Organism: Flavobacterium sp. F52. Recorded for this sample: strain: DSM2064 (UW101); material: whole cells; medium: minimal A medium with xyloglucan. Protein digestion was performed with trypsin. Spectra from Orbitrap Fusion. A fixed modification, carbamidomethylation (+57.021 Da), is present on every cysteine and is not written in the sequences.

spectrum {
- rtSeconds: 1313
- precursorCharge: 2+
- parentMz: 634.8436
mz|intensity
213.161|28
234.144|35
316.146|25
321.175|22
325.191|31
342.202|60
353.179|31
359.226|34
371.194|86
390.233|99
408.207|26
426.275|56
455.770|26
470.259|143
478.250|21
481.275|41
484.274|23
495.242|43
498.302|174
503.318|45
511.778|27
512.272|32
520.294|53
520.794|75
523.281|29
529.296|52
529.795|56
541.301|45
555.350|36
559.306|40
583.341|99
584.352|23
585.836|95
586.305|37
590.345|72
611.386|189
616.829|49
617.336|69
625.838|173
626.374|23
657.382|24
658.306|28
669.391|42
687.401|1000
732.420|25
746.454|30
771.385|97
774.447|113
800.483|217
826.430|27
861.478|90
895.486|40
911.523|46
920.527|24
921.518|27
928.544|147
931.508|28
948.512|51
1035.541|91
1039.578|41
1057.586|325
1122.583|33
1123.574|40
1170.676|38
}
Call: RLIDIYSSSSK 0.70 or RLLDIYSSSSK 0.25
Mass alone cannot separate the I and L versions.
Measured neutral mass: 1267.673 Da
Fragment ions, taking the likeliest candidate:
234.14	y2 +SK
321.18	y3 +S
408.21	y4 +S
495.24	y5 +S
658.31	y6 +Y
771.39	y7 +I
498.30	b4
611.39	b5 +I
774.45	b6 +Y
861.48	b7 +S
948.51	b8 +S
1035.54	b9 +S
1122.58	b10 +S
481.28	b4-NH3
746.45	a6
625.84	precursor-H2O²⁺
Probable second peptide in the scan: VIEQIPSIKDK [z=2] - b3 342.20, y3 390.23, b4 470.26, y4 503.32, b5 583.34, y5 590.35, y6 687.40, y7 800.48, y8 928.54, y9 1057.59, y10 1170.68